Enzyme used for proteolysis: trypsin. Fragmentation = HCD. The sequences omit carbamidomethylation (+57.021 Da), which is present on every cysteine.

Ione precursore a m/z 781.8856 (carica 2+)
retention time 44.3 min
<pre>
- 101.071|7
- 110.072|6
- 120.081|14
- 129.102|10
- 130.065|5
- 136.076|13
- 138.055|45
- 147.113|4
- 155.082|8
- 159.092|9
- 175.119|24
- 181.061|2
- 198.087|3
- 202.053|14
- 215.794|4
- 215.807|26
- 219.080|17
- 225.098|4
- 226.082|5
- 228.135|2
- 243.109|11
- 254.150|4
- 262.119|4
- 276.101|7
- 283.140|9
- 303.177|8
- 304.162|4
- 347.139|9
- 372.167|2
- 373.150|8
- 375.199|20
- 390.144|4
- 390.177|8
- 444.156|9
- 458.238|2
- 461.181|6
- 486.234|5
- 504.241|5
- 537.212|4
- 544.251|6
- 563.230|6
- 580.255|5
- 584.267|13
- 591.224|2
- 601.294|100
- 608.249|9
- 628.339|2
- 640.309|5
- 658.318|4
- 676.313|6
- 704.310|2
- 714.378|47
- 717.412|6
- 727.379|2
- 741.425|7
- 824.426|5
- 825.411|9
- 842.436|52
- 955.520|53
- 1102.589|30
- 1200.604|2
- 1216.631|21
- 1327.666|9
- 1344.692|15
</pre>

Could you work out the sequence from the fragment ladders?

The neutral mass is 1561.757 Da for the 2+ precursor at m/z 781.8856.

y series, read from the C-terminus, beginning at water plus a proton (19.018):
y1 175.119: +156.101 = R
y2 304.162: +129.043 = E
y3 375.199: +71.037 = A
y4 504.241: +129.042 = E
y5 601.294: +97.053 = P
y6 714.378: +113.084 = L/I
y7 842.436: +128.058 = Q
y8 955.520: +113.084 = L/I
y9 1102.589: +147.069 = F
y10 1216.631: +114.042 = N
y11 1344.692: +128.061 = Q
Final y -> MH+: 218.07 = tentatively A + M(+15.99), or M + S, order unknown

b ions in order from the N-terminus, measured from a proton (1.007):
b2 219.080: +218.073 = tentatively A + M(+15.99), or M + S, order unknown
b3 347.139: +128.059 = Q
b4 461.181: +114.042 = N
b5 608.249: +147.068 = F

What the steps support is [218.073 Da]QNFLQLPEAER; they leave the rest open. L = Leu or Ile.

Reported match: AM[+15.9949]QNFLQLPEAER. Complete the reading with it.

218.073 Da is AM[+15.9949], whose residues add up to 218.073.
Total: 1561.756 Da calculated, 1561.757 Da from the precursor.

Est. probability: 0.99
Identified fragments: {"101.071": "imm. Q", "120.081": "imm. F", "155.082": "b2-CH4SO", "175.119": "y1", "219.080": "b2", "243.109": "int(QN)", "262.119": "int(NF)", "276.101": "int(M[+15.9949]Q)", "283.140": "b3-CH4SO", "304.162": "y2", "347.139": "b3", "375.199": "y3", "390.144": "int(M[+15.9949]QN)", "390.177": "int(QNF)", "444.156": "b4-NH3", "461.181": "b4", "486.234": "y4-H2O", "504.241": "y4", "537.212": "int(M[+15.9949]QNF)", "544.251": "b5-CH4SO", "580.255": "a5", "584.267": "y5-NH3", "591.224": "b5-NH3", "601.294": "y5", "608.249": "b5", "704.310": "b6-NH3", "714.378": "y6", "824.426": "y7-H2O", "825.411": "y7-NH3", "842.436": "y7", "955.520": "y8", "1102.589": "y9", "1216.631": "y10", "1327.666": "y11-NH3", "1344.692": "y11"}